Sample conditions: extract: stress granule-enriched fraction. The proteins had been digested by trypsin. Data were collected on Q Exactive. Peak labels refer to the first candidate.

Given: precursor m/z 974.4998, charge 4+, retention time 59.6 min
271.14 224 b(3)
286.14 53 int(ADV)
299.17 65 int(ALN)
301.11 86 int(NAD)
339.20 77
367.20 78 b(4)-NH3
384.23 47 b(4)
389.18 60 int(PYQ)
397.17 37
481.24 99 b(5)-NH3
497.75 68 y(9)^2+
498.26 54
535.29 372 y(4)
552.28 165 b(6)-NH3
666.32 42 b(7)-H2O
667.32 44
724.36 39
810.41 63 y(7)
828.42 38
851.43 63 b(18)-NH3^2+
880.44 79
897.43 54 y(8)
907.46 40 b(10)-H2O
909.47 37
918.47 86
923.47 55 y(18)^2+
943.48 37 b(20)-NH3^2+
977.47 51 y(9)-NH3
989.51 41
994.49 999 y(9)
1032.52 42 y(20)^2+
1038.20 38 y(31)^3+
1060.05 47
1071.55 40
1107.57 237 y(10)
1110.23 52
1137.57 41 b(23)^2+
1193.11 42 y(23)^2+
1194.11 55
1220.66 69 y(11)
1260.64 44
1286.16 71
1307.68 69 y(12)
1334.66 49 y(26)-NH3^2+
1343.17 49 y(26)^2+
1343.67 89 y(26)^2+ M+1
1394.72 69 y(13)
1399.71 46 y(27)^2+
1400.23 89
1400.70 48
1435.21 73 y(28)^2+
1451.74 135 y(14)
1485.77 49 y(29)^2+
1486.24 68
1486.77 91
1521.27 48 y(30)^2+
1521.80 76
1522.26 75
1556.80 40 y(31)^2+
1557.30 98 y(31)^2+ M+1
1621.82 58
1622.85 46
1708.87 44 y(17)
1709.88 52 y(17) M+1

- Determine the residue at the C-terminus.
  That is lysine (K).

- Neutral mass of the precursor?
  3893.970 Da = 4 × (m/z − 1.00728).

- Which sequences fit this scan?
  QAALNADVAATALDNAHAIAFHSGLGSSILPSSSTPYQK
Certainty: 0.99
Alternatives: -

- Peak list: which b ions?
  b3, b4 and b23.